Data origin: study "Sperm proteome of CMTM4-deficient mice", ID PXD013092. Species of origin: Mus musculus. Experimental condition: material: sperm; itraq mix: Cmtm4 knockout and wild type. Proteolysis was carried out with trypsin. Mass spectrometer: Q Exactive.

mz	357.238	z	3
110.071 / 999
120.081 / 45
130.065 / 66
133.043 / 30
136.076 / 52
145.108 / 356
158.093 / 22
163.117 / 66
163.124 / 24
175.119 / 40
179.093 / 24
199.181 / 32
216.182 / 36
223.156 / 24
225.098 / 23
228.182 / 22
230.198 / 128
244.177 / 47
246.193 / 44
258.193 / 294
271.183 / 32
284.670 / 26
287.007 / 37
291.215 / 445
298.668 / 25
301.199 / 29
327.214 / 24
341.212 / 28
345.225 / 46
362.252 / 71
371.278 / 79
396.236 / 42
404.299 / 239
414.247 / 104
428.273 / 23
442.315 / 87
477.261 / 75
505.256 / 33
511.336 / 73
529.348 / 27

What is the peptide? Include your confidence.
(itraq4)-LLASHLK(itraq4)
Probability correct: 99%

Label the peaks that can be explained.
291.215 (y1+); 404.299 (y2+); 271.183 (y3++); 258.193 (b1+); 371.278 (b2+); 442.315 (b3+); 529.348 (b4+); 341.212 (y5-H2O++); 511.336 (b4-H2O+); 230.198 (a1+); 225.098 (int(SH)); 110.071 (imm(H)); 145.108 (cleaved tag)

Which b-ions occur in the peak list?
b1, b2, b3 and b4.

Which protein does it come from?
Adenine phosphoribosyltransferase (Aprt, P08030), residues 45 to 51.

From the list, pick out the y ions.
y1, y2 and y3.